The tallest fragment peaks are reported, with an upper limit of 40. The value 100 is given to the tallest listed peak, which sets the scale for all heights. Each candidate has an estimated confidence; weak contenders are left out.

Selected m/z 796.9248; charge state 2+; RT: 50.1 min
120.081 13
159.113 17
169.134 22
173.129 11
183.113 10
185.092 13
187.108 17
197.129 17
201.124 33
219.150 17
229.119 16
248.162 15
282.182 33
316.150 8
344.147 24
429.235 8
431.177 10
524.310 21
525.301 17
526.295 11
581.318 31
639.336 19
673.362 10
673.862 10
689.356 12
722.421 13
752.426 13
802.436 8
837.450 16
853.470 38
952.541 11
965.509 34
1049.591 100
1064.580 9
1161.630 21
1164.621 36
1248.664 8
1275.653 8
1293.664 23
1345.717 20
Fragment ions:
y(2) +TK	248.162
y(4) +YI	524.310
y(5) +D	639.336
y(6) +I	752.426
y(7) +T	853.470
y(8) +V	952.541
y(9) +P	1049.591
y(9)++	525.301
y(10) +D	1164.621
y(11) +E	1293.664
b(2) +LS	201.124
b(4) +VE	429.235
y(11)-H2O	1275.653
b(2)-H2O	183.113
b(3)-H2O	282.182
a(2)	173.129
int SV-CO	159.113
int PV-CO	169.134
int SV	187.108
int PV	197.129
int VE	229.119
int SVE	316.150
int VED	344.147
int SVED	431.177
int PVTIDY	689.356
Hits:
  LSVEDPVTIDYITK (99%)
Mods: none; Chemical formula: C72H117N15O25; Neutral mass: 1591.835 Da

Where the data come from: Organism of origin: Fusarium graminearum. Experimental condition: extract: stress granule-enriched fraction. Protease for the digest: trypsin. Measured on Q Exactive.